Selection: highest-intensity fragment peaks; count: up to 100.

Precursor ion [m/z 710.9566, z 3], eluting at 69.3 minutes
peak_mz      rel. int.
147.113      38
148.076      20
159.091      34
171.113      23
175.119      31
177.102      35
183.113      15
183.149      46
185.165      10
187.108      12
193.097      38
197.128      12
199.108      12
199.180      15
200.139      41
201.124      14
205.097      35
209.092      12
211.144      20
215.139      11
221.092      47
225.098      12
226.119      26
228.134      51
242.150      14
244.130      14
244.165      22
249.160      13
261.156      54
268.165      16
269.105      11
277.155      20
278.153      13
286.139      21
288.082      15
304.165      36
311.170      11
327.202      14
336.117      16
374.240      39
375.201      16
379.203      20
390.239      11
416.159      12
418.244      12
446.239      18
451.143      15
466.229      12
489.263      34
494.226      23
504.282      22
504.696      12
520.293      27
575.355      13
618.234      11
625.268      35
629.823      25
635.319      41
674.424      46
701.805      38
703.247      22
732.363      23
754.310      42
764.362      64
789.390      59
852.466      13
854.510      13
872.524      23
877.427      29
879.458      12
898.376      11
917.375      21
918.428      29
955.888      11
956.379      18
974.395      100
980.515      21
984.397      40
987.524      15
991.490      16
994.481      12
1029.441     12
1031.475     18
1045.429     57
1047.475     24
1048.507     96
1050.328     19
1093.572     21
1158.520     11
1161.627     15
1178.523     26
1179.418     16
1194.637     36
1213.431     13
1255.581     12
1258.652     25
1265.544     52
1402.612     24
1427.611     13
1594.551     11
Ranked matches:
1. YGDDFMHSMEEGGWDLNK	high, 99%
Calculated monoisotopic mass: 2129.8459 Da | Error: +1.0 ppm | Share of listed intensity explained: 28% | Cleavages seen: 15 of 17 | Order not fixed by the main ion series: F5-M6, G13-W14
Fragment ions: y1+ +K 147.113, y2+ +N 261.156, y3+ +L 374.240, y4+ +D 489.263, y6+ +GW 732.363, y7+ +G 789.390, y8+ +E 918.428, y9+ +E 1047.475, y10+ +M 1178.523, y11+ +S 1265.544, y12+ +H 1402.612, y12++ 701.805, y15++ +DFM 898.376, y16++ +D 955.888, y17++ +G 984.397, b2+ +YG 221.092, b3+ +D 336.117, b4+ +D 451.143, b10+ 1213.431, y2-NH3+ 244.130, a2+ 193.097, int GDD 288.082, int GGWD 416.159, immonium W 159.091
Likely interfering peptide: GKLYLVPTPIGNLEDMTLR (3+, m/z 710.73): y1+ 175.119, y4+ 520.293, b5+ 575.355, y5+ 635.319, b6+ 674.424, y6+ 764.362, b8+ 872.524, y8+ 991.490, y9+ 1048.507, y11+ 1258.652

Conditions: The sample was sourced from Maribacter sp. MAR_2009_72. The sample: strain: MAR_2009_72 (DSM 29384); material: cells; medium: HaHa_100V with 0.3 g/L casamino acids; treatment: galactose; dose: 2 g/L; time: harvest at OD600 0.25. Protein digestion was performed with trypsin. MS instrument: Q Exactive HF | fragmentation: HCD.